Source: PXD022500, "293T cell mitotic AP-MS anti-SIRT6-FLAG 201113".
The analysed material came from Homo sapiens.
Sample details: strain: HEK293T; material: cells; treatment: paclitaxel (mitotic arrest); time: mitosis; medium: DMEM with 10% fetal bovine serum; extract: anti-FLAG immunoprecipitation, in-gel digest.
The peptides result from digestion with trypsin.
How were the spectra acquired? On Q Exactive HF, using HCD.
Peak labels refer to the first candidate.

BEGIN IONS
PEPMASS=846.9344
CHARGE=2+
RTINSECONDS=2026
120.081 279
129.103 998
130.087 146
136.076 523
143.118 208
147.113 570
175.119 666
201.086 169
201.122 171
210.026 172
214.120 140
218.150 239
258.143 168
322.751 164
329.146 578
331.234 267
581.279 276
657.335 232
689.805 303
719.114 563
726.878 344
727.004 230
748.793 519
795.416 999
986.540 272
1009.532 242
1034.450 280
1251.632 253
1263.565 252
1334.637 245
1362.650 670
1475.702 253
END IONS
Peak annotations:
m/z 129.10: y1-H2O
m/z 329.15: b3
m/z 147.11: y1
m/z 1034.45: b10
m/z 331.23: y3
m/z 1251.63: y13
m/z 1475.70: b15
m/z 1263.57: b13
m/z 1009.53: y11
m/z 218.15: y2
m/z 201.12: y2-NH3
m/z 201.09: b2
m/z 258.14: int(SAV)
m/z 130.09: y1-NH3
Sequence: AEQINQAAGEASAVLAK + a sodium ion in place of a proton (+21.982 Da) (site open) (90%)
Taxon: Homo sapiens